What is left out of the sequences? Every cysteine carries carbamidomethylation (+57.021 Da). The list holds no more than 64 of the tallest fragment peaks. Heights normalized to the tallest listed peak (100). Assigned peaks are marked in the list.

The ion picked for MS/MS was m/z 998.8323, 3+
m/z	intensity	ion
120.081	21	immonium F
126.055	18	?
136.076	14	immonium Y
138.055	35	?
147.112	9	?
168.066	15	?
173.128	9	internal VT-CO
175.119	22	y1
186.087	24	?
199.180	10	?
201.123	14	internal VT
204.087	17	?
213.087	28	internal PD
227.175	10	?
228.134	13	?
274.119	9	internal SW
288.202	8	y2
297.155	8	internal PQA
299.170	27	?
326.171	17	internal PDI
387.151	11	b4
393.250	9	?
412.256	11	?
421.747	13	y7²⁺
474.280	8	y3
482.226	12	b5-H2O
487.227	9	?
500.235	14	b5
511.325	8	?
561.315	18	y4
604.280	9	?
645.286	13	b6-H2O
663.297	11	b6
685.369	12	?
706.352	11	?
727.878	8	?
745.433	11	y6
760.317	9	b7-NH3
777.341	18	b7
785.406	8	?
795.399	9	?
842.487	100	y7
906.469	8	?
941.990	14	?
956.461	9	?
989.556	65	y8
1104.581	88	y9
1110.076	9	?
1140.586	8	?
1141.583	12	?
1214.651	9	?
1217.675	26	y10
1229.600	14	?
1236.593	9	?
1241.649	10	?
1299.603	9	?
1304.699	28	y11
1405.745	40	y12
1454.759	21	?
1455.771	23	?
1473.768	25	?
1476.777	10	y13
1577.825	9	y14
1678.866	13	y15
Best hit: SSPDIYNPQAGSVTTATSLDFPALSWLR
Confidence: very high, 99%
Chemical formula: C134H204N34O44
Theoretical neutral mass: 2993.4771 Da
Mass error: -0.7 ppm
Source protein: Glycinin G1 (GY1, P04776)
Neutral mass: 2993.475 Da
Specificity: one end was not made by the enzyme
Order not fixed by the main ion series: S1-D4, P8-V13, A23-L24

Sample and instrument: Alkaline extraction (pH 12.5), acid precipitation (pH 4.5), resolubilization at pH 7.2, 3 kDa ultrafiltration; DTT/IAA, S-trap trypsin digestion; nanoLC C18 100-min gradient, Orbitrap Exploris 480 DDA. Conditions of this sample: organism: Glycine max; material: soybean protein isolate; extract: alkaline extraction, acid precipitation, soluble at pH 7.2, ultrafiltration 3 kDa. Protease used: trypsin. MS/MS on Orbitrap Exploris 480, fragmentation by HCD.